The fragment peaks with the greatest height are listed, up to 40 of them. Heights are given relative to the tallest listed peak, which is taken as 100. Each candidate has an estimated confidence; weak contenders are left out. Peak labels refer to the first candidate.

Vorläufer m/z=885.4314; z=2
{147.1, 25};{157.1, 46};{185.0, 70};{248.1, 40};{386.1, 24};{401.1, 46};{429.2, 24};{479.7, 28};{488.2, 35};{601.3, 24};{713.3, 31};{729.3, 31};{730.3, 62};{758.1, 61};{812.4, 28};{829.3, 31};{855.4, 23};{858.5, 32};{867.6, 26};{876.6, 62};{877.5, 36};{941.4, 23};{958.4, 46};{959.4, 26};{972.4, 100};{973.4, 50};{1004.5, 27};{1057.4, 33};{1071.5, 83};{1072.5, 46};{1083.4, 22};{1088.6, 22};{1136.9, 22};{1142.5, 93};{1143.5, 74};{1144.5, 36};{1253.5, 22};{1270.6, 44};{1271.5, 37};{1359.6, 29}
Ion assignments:
a(2) 157.1
y(1) or b(2) 185.0
y(3) 401.1
b(4) 429.2
y(4) 488.2
y(5) 601.3
y(6) 729.3
y(7) 858.5
precursor-H2O++ 876.6
y(8) 972.4
y(8) iso1 973.4
y(9) 1071.5
y(9) iso1 1072.5
y(10) 1142.5
y(10) iso1 1143.5
y(11)-NH3 1253.5
y(11) 1270.6
y(11) iso1 1271.5
Best hit: ALEDAQAVNEQLSSER[Label:13C(6)15N(4)] (secure, 99%)
Modified residues: a heavy SILAC label on R16 | Formula: C65[13C]6H118N18[15N]4O30 | Intensity explained: 57% | From protein: Centrosomal protein of 131 kDa (CEP131, Q9UPN4) | Position in protein: 978-993 | Observed mass: 1768.848 Da | Stretches of unproven order: A1-D4, S14-R16

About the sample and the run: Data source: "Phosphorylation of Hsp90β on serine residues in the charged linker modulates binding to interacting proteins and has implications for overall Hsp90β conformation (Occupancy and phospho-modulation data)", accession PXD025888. The sample originates from Homo sapiens. The data come from Orbitrap Fusion. MS2 resolution: low (0.5 m/z tolerance).